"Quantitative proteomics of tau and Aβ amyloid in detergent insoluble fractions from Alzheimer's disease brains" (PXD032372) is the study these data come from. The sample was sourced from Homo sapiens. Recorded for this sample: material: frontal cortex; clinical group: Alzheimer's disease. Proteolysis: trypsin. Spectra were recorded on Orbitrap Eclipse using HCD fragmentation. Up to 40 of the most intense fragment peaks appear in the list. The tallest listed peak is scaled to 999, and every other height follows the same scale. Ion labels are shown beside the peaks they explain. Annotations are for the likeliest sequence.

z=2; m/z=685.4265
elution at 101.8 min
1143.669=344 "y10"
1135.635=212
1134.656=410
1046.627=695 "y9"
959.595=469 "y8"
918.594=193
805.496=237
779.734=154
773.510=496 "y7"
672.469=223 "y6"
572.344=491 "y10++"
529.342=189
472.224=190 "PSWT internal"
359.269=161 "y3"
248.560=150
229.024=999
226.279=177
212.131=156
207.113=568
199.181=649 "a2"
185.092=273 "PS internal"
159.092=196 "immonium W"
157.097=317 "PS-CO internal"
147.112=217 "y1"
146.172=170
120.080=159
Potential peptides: {"LIPSWTTVILVK": 0.99}
Modified residues: none
Theoretical neutral mass: 1368.8381 Da
Cleavages seen: 7 of 11
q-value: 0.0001